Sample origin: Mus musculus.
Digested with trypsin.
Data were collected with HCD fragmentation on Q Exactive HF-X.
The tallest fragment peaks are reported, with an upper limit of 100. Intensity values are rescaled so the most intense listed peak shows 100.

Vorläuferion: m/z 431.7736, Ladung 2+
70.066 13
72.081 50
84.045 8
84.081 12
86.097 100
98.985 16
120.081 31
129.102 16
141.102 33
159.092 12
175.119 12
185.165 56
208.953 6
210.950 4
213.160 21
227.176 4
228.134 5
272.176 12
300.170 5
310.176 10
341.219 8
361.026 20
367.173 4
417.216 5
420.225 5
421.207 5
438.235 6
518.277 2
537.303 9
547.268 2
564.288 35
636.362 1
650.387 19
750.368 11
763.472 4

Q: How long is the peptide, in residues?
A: Number of residues: 7.

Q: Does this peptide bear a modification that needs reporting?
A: No, none.

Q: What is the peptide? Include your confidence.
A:
  VLLVQYK (almost certain, 98%)

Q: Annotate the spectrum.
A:
72.081 immonium V
84.045 immonium Q-NH3
84.081 immonium K-NH3
86.097 immonium L/I
129.102 y_1-H2O+
185.165 a_2+
213.160 b_2+
227.176 internal LL
228.134 internal VQ
310.176 y_2+
341.219 internal LVQ
420.225 y_3-H2O+
421.207 y_3-NH3+
438.235 y_3+
537.303 y_4+
650.387 y_5+
763.472 y_6+

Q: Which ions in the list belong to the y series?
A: y2, y3, y4, y5 and y6.